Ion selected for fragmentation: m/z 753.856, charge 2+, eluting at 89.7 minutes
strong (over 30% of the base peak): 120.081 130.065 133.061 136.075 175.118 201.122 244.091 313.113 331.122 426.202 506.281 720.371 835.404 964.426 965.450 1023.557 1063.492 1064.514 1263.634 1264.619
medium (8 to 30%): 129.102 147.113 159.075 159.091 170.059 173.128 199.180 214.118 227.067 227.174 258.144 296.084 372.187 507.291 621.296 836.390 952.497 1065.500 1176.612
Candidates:
1. DQSLVEDVDTMVR, near certain
Modified residues: none | Formula: C61H103N17O25S | Calculated monoisotopic mass: 1505.7032 Da | Intensity explained: 55% | Bonds covered: 9 of 12 | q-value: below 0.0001
Peak annotations: 173.128 int(SL-CO) | 175.118 y1 | 201.122 int(SL) | 227.067 b2-NH3 | 244.091 b2 | 313.113 b3-H2O | 331.122 b3 | 426.202 b4-H2O | 506.281 y4 | 621.296 y5 | 720.371 y6 | 835.404 y7 | 964.426 y8 | 1063.492 y9 | 1176.612 y10 | 1263.634 y11

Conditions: Source species: Rattus norvegicus. Protease used: trypsin. Which instrument? Q Exactive.